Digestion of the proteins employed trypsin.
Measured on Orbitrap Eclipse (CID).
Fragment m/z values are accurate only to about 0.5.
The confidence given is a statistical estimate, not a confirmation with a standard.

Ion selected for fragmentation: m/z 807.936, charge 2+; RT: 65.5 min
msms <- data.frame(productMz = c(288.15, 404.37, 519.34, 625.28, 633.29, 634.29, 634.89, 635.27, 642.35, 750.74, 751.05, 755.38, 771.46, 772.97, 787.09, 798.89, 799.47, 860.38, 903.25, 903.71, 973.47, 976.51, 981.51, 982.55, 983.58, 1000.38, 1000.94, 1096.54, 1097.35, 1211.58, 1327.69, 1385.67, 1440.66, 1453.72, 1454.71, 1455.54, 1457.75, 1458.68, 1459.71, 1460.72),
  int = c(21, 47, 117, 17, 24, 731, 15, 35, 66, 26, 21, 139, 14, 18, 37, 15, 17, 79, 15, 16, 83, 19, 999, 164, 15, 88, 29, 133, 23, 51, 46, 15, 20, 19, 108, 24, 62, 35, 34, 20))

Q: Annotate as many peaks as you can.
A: 288.15 -> y2+; 642.35 -> y5+; 755.38 -> y6+; 981.51 -> y8+; 1096.54 -> y9+; 1211.58 -> y10+; 404.37 -> b1+; 519.34 -> b2+; 634.29 -> b3+; 860.38 -> b5+; 973.47 -> b6+; 1327.69 -> b9+; 1440.66 -> b10+; 625.28 -> y5-NH3+; 982.55 -> y8+ isotope; 1097.35 -> y9+ isotope

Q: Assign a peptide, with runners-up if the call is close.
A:
* (tmtpro)-VDDPELPQELR - 0.99

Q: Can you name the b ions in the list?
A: b1, b2, b3, b5, b6, b9 and b10.

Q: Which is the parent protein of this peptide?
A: Sensor protein CseC (KY5_4500c, A0A291QD57), residues 87 to 97.

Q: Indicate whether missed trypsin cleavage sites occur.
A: None.

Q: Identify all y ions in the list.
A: y2, y5, y6, y8, y9 and y10.